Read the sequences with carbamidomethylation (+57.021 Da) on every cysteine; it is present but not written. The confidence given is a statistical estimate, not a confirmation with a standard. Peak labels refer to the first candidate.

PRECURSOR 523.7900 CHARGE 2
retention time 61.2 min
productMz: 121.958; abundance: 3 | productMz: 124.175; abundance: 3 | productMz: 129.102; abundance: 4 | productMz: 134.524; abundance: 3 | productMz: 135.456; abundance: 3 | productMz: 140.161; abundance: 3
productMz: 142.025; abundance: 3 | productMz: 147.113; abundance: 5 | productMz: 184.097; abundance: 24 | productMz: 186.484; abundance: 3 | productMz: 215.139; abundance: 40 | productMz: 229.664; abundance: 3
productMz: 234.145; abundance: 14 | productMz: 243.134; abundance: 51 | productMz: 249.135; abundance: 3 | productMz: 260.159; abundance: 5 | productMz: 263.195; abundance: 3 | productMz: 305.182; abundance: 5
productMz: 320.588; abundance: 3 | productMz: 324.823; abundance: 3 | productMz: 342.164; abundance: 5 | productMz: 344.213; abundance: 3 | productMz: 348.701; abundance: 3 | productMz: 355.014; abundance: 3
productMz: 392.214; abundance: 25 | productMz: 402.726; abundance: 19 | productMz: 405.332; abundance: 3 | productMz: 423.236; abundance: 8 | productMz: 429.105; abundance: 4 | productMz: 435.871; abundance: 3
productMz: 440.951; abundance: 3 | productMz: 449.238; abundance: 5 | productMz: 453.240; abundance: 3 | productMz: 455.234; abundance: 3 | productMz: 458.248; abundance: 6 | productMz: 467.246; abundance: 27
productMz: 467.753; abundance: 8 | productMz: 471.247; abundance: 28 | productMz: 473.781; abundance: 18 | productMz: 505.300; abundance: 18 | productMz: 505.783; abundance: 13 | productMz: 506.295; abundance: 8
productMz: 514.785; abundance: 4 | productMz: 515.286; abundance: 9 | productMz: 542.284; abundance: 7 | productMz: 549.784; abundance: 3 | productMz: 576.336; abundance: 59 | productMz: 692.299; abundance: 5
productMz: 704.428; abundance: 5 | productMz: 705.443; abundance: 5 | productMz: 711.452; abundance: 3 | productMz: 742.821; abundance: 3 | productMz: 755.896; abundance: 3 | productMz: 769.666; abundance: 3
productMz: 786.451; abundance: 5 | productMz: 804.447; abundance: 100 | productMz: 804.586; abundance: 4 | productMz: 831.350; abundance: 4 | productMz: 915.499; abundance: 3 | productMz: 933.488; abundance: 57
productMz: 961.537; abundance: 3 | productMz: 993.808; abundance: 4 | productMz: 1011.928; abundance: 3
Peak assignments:
y1+ 147.113
y2+ 234.145
y3+ 305.182
y4+ 392.214
y5+ 505.300
y6+ 576.336
y7+ 804.447
y7++ 402.726
y8+ 933.488
y8++ 467.246
b2+ 243.134
b3+ 471.247
b4+ 542.284
y1-H2O+ 129.102
y8-H2O++ 458.248
a2+ 215.139
precursor-H2O++ 514.785
Peptide matches: {"IEK[Succinyl]ALSASK": "99%"}
Formula: C45H79N11O17; Theoretical neutral mass: 1045.5655 Da; Precursor error: -0.1 ppm; Share of listed intensity explained: 68%; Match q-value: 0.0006; From protein: ATP synthase subunit 5, mitochondrial (ATP5, P09457); Location: 154-162; Species: Saccharomyces cerevisiae; Neutral mass: 1045.565 Da

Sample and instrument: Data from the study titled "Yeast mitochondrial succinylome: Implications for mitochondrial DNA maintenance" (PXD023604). Organism: Saccharomyces cerevisiae. The study maps lysine succinylation of proteins in purified mitochondria of Saccharomyces cerevisiae. Mitoplasts from wild type and an LSC1 deletion strain (succinyl-CoA ligase subunit) were analysed in biological triplicates, with anti-succinyllysine enrichment and a protein background aliquot. Recorded for this sample: material: mitochondria (mitoplasts); genotype: wild type; extract: anti-succinyllysine enrichment. The protein sample was treated with trypsin for digestion. Run on LTQ Orbitrap Elite, fragmented with HCD.